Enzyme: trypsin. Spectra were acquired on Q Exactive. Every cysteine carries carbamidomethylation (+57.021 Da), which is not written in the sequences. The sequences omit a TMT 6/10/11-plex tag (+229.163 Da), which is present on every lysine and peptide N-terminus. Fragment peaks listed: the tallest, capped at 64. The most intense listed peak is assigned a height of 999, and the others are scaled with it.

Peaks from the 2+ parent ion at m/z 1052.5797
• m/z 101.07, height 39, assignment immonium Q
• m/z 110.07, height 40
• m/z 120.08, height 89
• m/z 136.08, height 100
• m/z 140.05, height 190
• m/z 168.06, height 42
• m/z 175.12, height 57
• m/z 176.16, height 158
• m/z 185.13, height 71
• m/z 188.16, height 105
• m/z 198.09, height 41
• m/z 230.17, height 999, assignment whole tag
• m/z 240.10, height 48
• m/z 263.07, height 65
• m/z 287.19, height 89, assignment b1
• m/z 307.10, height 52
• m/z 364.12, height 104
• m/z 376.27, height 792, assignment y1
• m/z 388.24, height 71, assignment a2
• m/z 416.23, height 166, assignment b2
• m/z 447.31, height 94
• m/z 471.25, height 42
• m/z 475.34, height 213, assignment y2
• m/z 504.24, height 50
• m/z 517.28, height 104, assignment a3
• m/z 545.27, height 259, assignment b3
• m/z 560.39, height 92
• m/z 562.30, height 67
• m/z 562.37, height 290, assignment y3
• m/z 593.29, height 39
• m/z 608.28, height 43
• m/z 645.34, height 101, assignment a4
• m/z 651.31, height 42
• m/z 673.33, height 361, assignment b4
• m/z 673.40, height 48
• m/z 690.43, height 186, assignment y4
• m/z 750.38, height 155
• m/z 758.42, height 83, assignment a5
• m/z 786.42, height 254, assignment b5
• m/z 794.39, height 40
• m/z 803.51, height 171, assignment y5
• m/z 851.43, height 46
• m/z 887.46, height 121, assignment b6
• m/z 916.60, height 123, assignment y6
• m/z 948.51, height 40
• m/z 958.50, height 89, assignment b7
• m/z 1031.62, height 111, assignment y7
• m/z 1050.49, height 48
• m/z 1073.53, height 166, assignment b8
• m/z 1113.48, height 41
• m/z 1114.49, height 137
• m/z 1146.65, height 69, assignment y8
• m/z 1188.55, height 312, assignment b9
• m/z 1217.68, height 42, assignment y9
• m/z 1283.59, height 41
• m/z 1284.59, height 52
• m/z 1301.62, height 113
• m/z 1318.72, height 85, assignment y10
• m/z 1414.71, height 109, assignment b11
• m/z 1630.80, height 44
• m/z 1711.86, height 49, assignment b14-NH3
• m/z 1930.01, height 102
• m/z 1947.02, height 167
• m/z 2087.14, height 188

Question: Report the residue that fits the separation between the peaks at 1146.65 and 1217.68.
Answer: Gap: 71.03 | Match: alanine (A) | Residue mass: 71.04

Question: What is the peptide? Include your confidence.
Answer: GEEQITADDILQSVK 99%

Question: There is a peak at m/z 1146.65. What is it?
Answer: For m/z 1146.65, the assignment is y8: the last 8 residues (DDILQSVK), charge 1+.